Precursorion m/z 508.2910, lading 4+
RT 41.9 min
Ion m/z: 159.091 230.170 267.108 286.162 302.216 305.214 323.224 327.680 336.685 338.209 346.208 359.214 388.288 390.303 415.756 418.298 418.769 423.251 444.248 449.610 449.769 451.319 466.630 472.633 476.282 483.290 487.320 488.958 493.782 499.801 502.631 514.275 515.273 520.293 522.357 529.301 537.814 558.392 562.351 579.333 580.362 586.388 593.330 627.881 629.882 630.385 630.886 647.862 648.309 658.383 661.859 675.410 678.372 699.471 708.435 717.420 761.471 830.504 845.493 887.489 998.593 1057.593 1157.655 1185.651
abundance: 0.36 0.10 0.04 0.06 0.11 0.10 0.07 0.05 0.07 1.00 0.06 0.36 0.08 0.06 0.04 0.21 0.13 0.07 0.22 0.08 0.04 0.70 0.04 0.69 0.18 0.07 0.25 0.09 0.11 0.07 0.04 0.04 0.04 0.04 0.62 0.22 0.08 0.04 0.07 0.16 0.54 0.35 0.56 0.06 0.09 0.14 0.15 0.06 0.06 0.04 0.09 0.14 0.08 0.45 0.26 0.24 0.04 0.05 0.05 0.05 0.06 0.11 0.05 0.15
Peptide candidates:
  [TMTpro]-RVDPDVAQHWAK[TMTpro] 99%
Theoretical neutral mass: 2029.1354 Da
Intensity explained: 48%
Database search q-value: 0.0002
Protein: NF-kappa-B inhibitor-interacting Ras-like protein 2 (NKIRAS2, Q9NYR9)
Location: 129-140
Precursor neutral mass: 2029.135 Da
Order not shown by the fragments: R1-D3, P4-D5
Assignments: 159.09 is W immonium | 305.21 is tag ion | 338.21 is b3++ | 346.21 is y3-NH3++ | 423.25 is y4++ | 444.25 is b5++ | 451.32 is y1 | 493.78 is b6++ | 520.29 is b7-H2O++ | 522.36 is y2 | 529.30 is b7++ | 593.33 is b8++ | 648.31 is int PDVAQH | 658.38 is b3-NH3 | 661.86 is b9++ | 675.41 is b3 | 678.37 is y9++ | 708.44 is y3 | 845.49 is y4 | 887.49 is b5 | 1057.59 is b7 | 1157.66 is a8 | 1185.65 is b8

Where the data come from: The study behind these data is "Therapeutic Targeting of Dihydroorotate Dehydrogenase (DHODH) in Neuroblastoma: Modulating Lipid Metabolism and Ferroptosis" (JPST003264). The sample analysed here came from Homo sapiens. Conditions of this sample: strain: SK-N-BE(2)C; material: cells; medium: DMEM with 10% fetal bovine serum; mixed conditions: Regorafenib vs DMSO vehicle, DHODH shRNA knockdown vs LacZ control; fraction: fraction 7. The enzyme used for digestion was trypsin. Fragmentation by HCD; spectra measured on Orbitrap Fusion Lumos.